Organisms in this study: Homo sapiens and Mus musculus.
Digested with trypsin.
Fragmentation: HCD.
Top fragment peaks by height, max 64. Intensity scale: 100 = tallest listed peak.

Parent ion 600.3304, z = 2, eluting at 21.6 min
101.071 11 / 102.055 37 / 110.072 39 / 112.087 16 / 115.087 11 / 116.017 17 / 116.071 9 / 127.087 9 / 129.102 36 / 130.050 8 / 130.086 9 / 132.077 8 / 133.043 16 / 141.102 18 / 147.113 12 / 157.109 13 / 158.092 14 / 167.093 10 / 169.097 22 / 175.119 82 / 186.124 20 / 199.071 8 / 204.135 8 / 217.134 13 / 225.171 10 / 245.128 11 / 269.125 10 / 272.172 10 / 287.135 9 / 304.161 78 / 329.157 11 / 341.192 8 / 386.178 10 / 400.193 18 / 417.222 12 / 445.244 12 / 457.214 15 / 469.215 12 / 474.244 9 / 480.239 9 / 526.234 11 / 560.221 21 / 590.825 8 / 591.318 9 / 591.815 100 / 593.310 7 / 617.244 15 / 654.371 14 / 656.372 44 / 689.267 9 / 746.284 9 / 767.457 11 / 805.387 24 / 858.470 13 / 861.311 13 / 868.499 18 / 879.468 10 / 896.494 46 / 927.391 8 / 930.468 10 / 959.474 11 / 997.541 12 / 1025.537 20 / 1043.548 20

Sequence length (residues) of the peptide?
9 residues in total.

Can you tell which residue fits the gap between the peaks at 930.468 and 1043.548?
The step is 113.080; leucine or isoleucine (L/I) has residue mass 113.084 and matches it.

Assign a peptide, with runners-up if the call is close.
RLQQQLEER (0.99)

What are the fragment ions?
101.071 -> Q immonium, 102.055 -> E immonium, 112.087 -> R-NH3 immonium, 157.109 -> y(1)-H2O, 158.092 -> y(1)-NH3, 175.119 -> y(1), 287.135 -> y(2)-NH3, 304.161 -> y(2), 591.318 -> precursor-H2O²⁺, 591.815 -> precursor-NH3²⁺, 654.371 -> b(5), 767.457 -> b(6), 868.499 -> a(7), 879.468 -> b(7)-NH3, 896.494 -> b(7), 930.468 -> y(7), 997.541 -> a(8), 1025.537 -> b(8), 1043.548 -> y(8)

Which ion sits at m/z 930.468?
The ion y(7) gives the peak at m/z 930.468; it corresponds to the last 7 residues (QQQLEER), charge 1+.

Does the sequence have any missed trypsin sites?
The chain stayed uncut after R1, which makes 1.

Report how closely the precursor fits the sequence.
The computed m/z is 600.3282; the error is therefore +3.7 ppm.

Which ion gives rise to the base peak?
You are looking at precursor-NH3²⁺ at m/z 591.815, which corresponds to the whole peptide after loss of ammonia.